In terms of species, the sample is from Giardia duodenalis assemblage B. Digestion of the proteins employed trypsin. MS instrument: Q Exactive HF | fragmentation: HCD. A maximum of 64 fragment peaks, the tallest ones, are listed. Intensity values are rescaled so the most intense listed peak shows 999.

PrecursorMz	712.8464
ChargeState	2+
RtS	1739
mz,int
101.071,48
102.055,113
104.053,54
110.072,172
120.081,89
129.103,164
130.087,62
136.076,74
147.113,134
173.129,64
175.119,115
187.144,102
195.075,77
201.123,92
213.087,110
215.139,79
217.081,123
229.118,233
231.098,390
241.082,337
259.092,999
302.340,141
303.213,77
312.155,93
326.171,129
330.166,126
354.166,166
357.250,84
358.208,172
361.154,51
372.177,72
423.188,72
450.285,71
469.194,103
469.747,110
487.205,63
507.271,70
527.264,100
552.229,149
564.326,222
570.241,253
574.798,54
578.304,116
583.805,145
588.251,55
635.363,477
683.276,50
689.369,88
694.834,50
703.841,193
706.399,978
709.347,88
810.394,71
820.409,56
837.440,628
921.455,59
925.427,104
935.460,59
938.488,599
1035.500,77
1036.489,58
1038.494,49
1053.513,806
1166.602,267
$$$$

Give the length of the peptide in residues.
Residues: 12.

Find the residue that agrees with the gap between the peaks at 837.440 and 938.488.
The spacing of 101.048 matches threonine (T), whose residue mass is 101.048.

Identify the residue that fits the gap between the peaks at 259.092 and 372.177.
The distance between the peaks is 113.085, which fits the residue mass of leucine or isoleucine (L/I), 113.084.

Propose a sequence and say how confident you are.
EEIDTMAANFRK
Estimated probability: 99%
Runners-up: none

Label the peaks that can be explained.
102.055 (a1), 104.053 (M immonium), 120.081 (F immonium), 129.103 (y1-H2O), 130.087 (y1-NH3), 147.113 (y1), 201.123 (internal ID-CO), 217.081 (internal DT), 229.118 (internal ID), 231.098 (a2), 241.082 (b2-H2O), 259.092 (b2), 303.213 (y2), 312.155 (internal IDT-H2O), 330.166 (internal IDT), 354.166 (b3-H2O), 372.177 (b3), 450.285 (y3), 469.194 (b4-H2O), 469.747 (y8²⁺), 487.205 (b4), 527.264 (y9²⁺), 564.326 (y4), 570.241 (b5-H2O), 574.798 (y10-H2O²⁺), 583.805 (y10²⁺), 588.251 (b5), 635.363 (y5), 689.369 (y6-NH3), 703.841 (precursor-H2O²⁺), 706.399 (y6), 820.409 (y7-NH3), 837.440 (y7), 921.455 (y8-NH3), 938.488 (y8), 1035.500 (y9-H2O), 1036.489 (y9-NH3), 1053.513 (y9), 1166.602 (y10)

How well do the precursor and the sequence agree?
Using the theoretical m/z of 712.8456, one obtains an error of +1.2 ppm.

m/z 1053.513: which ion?
Peak m/z 1053.513 -> y9: the last 9 residues (DTMAANFRK), charge 1+.

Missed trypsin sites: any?
Missed sites: 1, after R11.

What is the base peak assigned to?
The peak at m/z 259.092 is the ion b2, which here means the first 2 residues (EE), charge 1+.